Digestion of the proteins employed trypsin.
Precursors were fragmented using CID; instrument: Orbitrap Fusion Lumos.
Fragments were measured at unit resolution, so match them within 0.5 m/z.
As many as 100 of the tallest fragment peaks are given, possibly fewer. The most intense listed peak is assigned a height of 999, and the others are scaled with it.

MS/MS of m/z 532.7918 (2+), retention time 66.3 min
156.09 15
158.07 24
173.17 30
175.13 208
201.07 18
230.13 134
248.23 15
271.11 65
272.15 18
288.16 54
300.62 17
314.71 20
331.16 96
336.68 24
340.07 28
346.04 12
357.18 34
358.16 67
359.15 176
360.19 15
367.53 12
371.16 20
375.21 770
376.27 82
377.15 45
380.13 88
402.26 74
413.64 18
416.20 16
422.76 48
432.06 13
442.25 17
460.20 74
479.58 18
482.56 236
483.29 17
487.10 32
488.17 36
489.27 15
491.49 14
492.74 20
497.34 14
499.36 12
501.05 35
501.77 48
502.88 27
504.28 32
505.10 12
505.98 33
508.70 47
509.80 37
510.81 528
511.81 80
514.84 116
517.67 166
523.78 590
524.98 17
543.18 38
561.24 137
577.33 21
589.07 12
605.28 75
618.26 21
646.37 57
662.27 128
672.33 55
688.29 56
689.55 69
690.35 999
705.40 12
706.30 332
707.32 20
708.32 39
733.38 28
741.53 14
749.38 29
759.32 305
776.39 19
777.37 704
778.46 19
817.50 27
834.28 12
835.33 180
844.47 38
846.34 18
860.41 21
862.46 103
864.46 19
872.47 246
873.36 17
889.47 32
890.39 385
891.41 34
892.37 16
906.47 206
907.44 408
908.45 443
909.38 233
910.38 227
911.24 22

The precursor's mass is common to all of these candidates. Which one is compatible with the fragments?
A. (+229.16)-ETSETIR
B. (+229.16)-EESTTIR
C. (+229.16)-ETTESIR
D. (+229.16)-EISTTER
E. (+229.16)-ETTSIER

Pick C, (+229.16)-ETTESIR. How many b and y ions does each candidate match? 8 for A, 8 for B, 12 for C, 5 for D and 8 for E.

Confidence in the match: 99%
Annotation:
y1 +R	175.13
y2 +I	288.16
y3 +S	375.21
y4 +E	504.28
y5 +T	605.28
y6 +T	706.30
b1 +(+229.16)-E	359.15
b2 +T	460.20
b3 +T	561.24
b4 +E	690.35
b5 +S	777.37
b6 +I	890.39
y1-17	158.07
y2-17	271.11
y3-18	357.18
y3-17	358.16
y6-18	688.29
b3-18	543.18
b4-18	672.33
b5-18	759.32
b6-18	872.47
a1	331.16
a4	662.27
a5	749.38
a6	862.46
precursor-18^2	523.78
b1+i	360.19
y3+i	376.27
y4+i	505.10
y6+i	707.32
b5+i	778.46
b6-18+i	873.36
b6+i	891.41